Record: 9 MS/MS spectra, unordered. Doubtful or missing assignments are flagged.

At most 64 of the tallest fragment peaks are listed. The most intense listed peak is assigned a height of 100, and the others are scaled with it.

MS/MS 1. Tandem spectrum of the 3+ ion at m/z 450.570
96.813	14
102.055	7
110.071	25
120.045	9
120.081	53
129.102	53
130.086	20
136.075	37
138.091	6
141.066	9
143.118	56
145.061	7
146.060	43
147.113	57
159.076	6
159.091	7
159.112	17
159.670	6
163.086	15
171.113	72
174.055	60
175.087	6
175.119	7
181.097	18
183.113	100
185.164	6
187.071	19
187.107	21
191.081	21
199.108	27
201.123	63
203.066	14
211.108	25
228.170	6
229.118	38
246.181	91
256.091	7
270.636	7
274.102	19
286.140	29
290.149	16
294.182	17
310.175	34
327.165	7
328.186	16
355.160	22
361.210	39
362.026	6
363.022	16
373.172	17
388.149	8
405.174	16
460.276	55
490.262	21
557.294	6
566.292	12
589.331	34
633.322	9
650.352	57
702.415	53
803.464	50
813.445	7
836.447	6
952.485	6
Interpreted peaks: y1 at 147.113, y2 at 246.181, y3 at 361.210, y4 at 460.276, y5 at 650.352, y7 at 836.447, b2 at 229.118, b3 at 328.186, y1-H2O at 129.102, y1-NH3 at 130.086, y2-H2O at 228.170, y5-NH3 at 633.322, b2-H2O at 211.108, b3-H2O at 310.175, a1 at 102.055, a2 at 201.123, int ADS-H2O at 256.091, int ADS at 274.102, int VAD at 286.140, int VADS at 373.172, int W(kyn)VD at 405.174, imm. W at 159.091
Proposed peptide: EVVADSVW(kyn)VDVK
Probability correct: 0.90

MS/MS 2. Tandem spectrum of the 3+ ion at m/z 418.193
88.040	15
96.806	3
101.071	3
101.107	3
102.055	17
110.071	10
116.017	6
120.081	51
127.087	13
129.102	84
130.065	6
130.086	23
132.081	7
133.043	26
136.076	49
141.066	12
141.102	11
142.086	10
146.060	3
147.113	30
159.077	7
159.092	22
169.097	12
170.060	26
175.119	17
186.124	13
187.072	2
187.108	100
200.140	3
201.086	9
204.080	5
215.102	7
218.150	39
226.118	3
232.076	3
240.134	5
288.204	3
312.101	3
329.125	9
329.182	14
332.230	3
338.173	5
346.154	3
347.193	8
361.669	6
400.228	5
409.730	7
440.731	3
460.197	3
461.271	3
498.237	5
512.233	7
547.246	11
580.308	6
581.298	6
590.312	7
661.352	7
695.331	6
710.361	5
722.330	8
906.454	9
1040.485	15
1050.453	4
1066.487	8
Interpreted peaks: y1 at 175.119, y3 at 498.237, y5 at 722.330, y5^2 at 361.669, y7 at 906.454, y8 at 1066.487, imm. E at 102.055, imm. H at 110.071, imm. C(cam) at 133.043, imm. W at 159.092
Proposed peptide: WC(cam)ALSHH(cam)ER
Probability correct: 0.30
Not ruled out: WC(cam)ALSHHE(cam)R [0.05]

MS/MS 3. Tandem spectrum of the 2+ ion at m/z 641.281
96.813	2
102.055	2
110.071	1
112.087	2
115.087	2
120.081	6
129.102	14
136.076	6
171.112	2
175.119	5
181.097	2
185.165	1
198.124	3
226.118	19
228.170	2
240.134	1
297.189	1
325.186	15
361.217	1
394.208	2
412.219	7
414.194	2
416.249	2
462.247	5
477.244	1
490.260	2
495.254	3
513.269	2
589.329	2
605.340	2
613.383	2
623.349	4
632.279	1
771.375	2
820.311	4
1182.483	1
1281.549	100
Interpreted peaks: y1 at 175.119, y4 at 462.247, y10 at 1182.483, b7 at 820.311, a2 at 129.102, precursor-H2O^2 at 632.279, precursor at 1281.549, imm. R-NH3 at 112.087, imm. F at 120.081, imm. Y at 136.076
Proposed peptide: VGFYESDVMGR and a sodium ion in place of a proton (+21.982 Da), position not fixed by the fragments
Probability correct: 0.30

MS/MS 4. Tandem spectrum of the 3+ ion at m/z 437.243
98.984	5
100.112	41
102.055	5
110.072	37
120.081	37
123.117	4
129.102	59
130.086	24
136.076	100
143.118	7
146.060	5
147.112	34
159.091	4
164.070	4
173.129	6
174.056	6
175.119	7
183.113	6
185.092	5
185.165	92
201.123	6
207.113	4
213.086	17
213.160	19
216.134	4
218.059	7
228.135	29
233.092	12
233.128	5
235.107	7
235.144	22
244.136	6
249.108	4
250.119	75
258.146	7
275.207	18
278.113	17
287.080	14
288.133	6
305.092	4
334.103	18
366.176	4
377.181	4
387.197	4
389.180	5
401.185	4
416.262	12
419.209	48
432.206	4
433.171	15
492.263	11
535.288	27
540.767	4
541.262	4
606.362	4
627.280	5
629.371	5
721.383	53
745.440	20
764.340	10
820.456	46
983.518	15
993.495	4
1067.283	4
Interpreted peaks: y1 at 147.112, y2 at 275.207, y4 at 606.362, y5 at 721.383, y6 at 820.456, y7 at 983.518, y7^2 at 492.263, b2 at 213.160, y1-H2O at 129.102, y1-NH3 at 130.086, y8-NH3^2 at 540.767, a2 at 185.165, int NYV at 377.181, int VDW(diox) at 433.171, imm. Y at 136.076, imm. W at 159.091
Proposed peptide: VLNYVDW(diox)IKK
Probability correct: 0.90

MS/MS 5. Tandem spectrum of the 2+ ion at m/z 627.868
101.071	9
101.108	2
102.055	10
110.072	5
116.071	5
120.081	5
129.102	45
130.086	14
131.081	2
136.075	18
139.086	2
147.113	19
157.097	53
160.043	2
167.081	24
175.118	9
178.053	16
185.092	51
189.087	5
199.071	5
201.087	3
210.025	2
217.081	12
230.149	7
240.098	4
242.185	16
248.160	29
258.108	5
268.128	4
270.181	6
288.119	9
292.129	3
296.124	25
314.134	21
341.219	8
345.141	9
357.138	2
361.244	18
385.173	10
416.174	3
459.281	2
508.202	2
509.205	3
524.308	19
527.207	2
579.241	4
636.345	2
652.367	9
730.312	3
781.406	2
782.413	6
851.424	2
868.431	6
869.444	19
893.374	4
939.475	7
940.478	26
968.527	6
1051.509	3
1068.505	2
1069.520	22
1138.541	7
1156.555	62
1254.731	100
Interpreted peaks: no assignments
Proposed peptide: not identified

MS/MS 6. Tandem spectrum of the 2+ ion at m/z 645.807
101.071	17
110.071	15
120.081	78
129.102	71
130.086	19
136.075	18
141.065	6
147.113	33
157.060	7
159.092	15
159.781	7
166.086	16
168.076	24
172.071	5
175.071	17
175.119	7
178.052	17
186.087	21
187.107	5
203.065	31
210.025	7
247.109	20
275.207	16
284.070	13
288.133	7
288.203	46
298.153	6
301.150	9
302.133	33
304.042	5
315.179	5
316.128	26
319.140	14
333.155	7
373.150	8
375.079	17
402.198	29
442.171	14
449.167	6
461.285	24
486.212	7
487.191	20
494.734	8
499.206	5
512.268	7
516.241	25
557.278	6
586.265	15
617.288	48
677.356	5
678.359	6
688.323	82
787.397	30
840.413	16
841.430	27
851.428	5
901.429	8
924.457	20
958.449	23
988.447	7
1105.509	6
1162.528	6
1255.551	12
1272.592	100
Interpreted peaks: no assignments
Proposed peptide: no confident match

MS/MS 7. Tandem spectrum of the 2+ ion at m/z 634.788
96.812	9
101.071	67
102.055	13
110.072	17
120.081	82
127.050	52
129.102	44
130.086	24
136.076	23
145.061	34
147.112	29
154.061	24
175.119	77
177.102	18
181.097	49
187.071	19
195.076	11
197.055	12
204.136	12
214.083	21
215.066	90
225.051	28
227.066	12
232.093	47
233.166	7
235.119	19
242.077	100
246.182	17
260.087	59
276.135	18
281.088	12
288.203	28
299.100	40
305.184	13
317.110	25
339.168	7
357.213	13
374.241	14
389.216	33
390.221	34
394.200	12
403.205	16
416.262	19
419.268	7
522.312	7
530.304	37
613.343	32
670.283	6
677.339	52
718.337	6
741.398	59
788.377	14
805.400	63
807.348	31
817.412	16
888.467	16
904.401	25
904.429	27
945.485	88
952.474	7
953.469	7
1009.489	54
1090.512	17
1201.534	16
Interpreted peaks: y1 at 175.119, y2 at 288.203, y3 at 416.262, y4 at 530.304, y5 at 677.339, y6 at 805.400, y6^2 at 403.205, y7 at 952.474, y8 at 1009.489, b2 at 260.087, b3 at 317.110, y5-CH4SO at 613.343, y6-CH4SO at 741.398, y6-NH3 at 788.377, y7-CH4SO at 888.467, y8-CH4SO at 945.485, b2-H2O at 242.077, b3-H2O at 299.100, a1 at 145.061, a2 at 232.093, int FQ at 276.135, imm. Q at 101.071, imm. F at 120.081, y7 iso1 at 953.469
Proposed peptide: (cam)-DSGFQM(ox)NQLR
Probability correct: 0.55
Not ruled out: D(cam)SGFQM(ox)NQLR [0.15]

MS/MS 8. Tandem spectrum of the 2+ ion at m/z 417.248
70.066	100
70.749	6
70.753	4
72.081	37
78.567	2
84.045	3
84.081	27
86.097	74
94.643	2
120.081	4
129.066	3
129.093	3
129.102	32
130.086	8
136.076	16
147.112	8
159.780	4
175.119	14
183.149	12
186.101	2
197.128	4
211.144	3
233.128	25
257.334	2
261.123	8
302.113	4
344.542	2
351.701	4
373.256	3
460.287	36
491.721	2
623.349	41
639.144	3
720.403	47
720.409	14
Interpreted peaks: y1 at 175.119, y3 at 373.256, y4 at 460.287, y5 at 623.349, y6 at 720.403, b2 at 211.144, y6-H2O^2 at 351.701, a2 at 183.149, int PY-CO at 233.128, int PY at 261.123, imm. P at 70.066, imm. V at 72.081, imm. L/I at 86.097, imm. Y at 136.076
Proposed peptide: LPYSVVR
Probability correct: 0.98

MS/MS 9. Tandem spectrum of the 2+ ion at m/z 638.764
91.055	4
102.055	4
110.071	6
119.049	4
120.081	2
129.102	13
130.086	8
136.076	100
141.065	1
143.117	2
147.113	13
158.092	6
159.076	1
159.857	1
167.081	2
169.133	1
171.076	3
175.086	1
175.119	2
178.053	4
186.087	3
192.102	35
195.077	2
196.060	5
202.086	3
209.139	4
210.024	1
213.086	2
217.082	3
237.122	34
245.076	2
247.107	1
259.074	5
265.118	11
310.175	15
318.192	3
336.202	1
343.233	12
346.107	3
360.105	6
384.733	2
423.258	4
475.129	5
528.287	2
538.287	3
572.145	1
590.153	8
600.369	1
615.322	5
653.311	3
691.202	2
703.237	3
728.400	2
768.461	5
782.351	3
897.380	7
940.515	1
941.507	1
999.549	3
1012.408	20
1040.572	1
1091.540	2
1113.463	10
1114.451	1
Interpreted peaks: y1 at 147.113, y2 at 310.175, y3 at 423.258, y4 at 538.287, y5 at 653.311, y6 at 782.351, y7 at 897.380, y8 at 1012.408, y9 at 1113.463, b2 at 265.118, y1-H2O at 129.102, y1-NH3 at 130.086, b2-H2O at 247.107, a2 at 237.122, int TD at 217.082, int DE at 245.076, int DDE at 360.105, int DDED at 475.129, imm. E at 102.055, imm. Y at 136.076
Proposed peptide: YTDDEDDIYK
Probability correct: 0.99

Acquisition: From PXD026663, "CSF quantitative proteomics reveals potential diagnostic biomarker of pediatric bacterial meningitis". Species of origin: Homo sapiens. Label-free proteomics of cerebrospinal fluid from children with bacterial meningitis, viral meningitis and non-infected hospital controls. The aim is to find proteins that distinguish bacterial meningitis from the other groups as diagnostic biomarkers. CSF 50 ul, RapigestSF denaturation, DTT reduction, IAM alkylation, overnight trypsin digestion, desalting; nanoLC (EASY-nLC 1000) Q Exactive Plus, 120 min gradient, DDA HCD. Protease for the digest: trypsin. The software merged each recognised isotope cluster into one peak at charge 1.